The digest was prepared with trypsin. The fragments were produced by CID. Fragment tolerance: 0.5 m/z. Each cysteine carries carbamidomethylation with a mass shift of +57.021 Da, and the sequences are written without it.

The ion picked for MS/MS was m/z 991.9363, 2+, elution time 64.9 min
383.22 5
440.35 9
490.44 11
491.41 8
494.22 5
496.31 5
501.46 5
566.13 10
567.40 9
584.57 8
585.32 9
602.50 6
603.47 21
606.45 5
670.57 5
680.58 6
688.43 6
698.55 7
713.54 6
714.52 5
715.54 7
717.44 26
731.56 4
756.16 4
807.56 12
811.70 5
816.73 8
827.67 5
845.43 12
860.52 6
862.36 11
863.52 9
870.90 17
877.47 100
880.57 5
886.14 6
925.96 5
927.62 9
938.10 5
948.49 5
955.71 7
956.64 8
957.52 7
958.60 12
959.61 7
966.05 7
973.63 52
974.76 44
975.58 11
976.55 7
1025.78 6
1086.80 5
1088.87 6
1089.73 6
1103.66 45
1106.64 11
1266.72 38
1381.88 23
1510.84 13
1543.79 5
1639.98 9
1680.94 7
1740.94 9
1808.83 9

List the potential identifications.
NQTEEDYLICNYHQR, 99%

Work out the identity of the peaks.
| m/z | ion |
|---|---|
| 440.35 | y3 |
| 603.47 | y4 |
| 877.47 | y6 |
| 1103.66 | y8 |
| 1266.72 | y9 |
| 1381.88 | y10 |
| 1510.84 | y11 |
| 756.16 | y11 2+ |
| 1639.98 | y12 |
| 1740.94 | y13 |
| 870.90 | y13 2+ |
| 602.50 | b5 |
| 880.57 | b7 |
| 1106.64 | b9 |
| 1543.79 | b12 |
| 1680.94 | b13 |
| 1808.83 | b14 |
| 860.52 | y6-NH3 |
| 973.63 | y7-NH3 |
| 1086.80 | y8-NH3 |
| 585.32 | b5-NH3 |
| 717.44 | b6 or y5 |
| 862.36 | b7-H2O or y13-H2O 2+ |